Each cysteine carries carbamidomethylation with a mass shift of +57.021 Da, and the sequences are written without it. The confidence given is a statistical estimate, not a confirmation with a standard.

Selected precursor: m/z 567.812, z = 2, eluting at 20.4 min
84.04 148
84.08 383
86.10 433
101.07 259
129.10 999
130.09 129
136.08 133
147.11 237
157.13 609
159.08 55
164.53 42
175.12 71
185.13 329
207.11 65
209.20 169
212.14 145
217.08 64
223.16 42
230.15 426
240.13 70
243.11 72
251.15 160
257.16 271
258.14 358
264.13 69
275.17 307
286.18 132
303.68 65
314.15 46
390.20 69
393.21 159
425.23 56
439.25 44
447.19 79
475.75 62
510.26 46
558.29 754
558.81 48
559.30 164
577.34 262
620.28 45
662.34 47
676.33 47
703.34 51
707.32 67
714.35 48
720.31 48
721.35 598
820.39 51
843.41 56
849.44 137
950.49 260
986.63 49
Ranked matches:
#1 ALTKYPADQK, probability 0.99
Calculated mass: 1133.6081 Da
Explained intensity: 84%
Cleavages seen: 7 of 9
Identified fragments: 84.04 [immonium Q-NH3]; 84.08 [immonium K-NH3]; 86.10 [immonium L/I]; 101.07 [immonium Q]; 129.10 [y1-H2O]; 130.09 [y1-NH3]; 136.08 [immonium Y]; 147.11 [y1]; 157.13 [a2]; 185.13 [b2]; 212.14 [int. TK-H2O]; 230.15 [int. TK]; 257.16 [y2-H2O]; 258.14 [y2-NH3]; 275.17 [y2]; 286.18 [b3]; 390.20 [y3]; 393.21 [int. TKY]; 425.23 [y7^2]; 447.19 [int. YPAD]; 475.75 [y8^2]; 558.29 [y5]; 558.81 [p-H2O^2]; 559.30 [p-NH3^2]; 577.34 [b5]; 703.34 [y6-H2O]; 721.35 [y6]; 849.44 [y7]; 950.49 [y8]

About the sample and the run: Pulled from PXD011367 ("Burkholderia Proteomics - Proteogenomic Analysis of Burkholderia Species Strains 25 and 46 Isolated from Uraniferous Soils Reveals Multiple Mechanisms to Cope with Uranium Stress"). This sample is of Burkholderia sp. H5.7(2011) origin. The sample: strain: SRS-46; genome: SAMN08567954; material: cells; treatment: uranyl nitrate; dose: 1000 µM uranium; time: 1 day; medium: 4 M medium with 0.04% yeast extract. Proteolysis: trypsin. The peptides were measured on Q Exactive.